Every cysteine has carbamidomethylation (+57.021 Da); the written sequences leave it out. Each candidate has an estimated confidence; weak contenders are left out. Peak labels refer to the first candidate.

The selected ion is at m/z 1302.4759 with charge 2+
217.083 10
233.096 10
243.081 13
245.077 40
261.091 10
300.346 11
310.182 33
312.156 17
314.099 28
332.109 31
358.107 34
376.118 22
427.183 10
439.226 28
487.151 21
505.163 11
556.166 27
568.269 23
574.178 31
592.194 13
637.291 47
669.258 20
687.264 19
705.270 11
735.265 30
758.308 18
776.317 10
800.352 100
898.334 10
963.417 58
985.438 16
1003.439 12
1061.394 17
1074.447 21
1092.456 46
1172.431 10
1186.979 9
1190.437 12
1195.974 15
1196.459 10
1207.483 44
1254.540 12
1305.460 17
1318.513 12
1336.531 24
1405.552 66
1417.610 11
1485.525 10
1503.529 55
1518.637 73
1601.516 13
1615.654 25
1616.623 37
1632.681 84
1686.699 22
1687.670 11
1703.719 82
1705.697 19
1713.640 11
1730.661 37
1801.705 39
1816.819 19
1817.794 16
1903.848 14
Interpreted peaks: 310.182 y2 +ER[+6.0201]; 439.226 y3 +E; 568.269 y4 +E; 735.265 y5 +S[+79.9663]; 898.334 y6 +Y; 1061.394 y7 +Y; 1190.437 y8 +E; 1305.460 y9 +D; 1601.516 y11 +S[+79.9663]E; 1172.431 y18++; 261.091 b2 +EM; 376.118 b3 +D; 505.163 b4 +E; 592.194 b5 +S; 705.270 b6 +L; 776.317 b7 +A; 1003.439 b9 +NL; 637.291 y5-H3PO4; 800.352 y6-H3PO4; 963.417 y7-H3PO4; 1092.456 y8-H3PO4; 1207.483 y9-H3PO4; 1336.531 y10-H3PO4; 1503.529 y11-H3PO4; 1616.623 y12-H3PO4; 1730.661 y13-H3PO4; 1801.705 y14-H3PO4; 243.081 b2-H2O; 358.107 b3-H2O; 487.151 b4-H2O; 574.178 b5-H2O; 687.264 b6-H2O; 758.308 b7-H2O; 985.438 b9-H2O; 233.096 a2; 217.083 internal ES; 245.077 internal DE; 314.099 internal DES-H2O; 332.109 internal DES
Candidate: EMDESLANLS[+79.9663]EDEYYS[+79.9663]EEER[+6.0201]
Chance of being right: 0.99
PTMs: phosphorylation on S10, phosphorylation on S16 and a heavy SILAC label on R20 | Error: +3.6 ppm | Matched intensity: 62% | Backbone bonds with an ion: 15 of 19 | Source protein: Lysine-specific histone demethylase 1A (KDM1A, O60341) | Species: Homo sapiens | Residues the ladder does not order: E1-M2, N8-L9, S10-E11, E19-R20

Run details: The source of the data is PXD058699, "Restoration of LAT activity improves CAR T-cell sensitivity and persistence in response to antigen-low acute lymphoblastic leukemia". The sample derives from Homo sapiens. Experimental condition: strain: Jurkat (CD22BBz CAR clone) co-incubated with NALM6; material: cells; time: 15 min co-incubation; extract: phosphopeptides (TiO2 and Fe-NTA enrichment); fraction: high pH fraction 6. The proteins underwent trypsin digestion. Fragmentation by HCD; spectra measured on Q Exactive HF-X.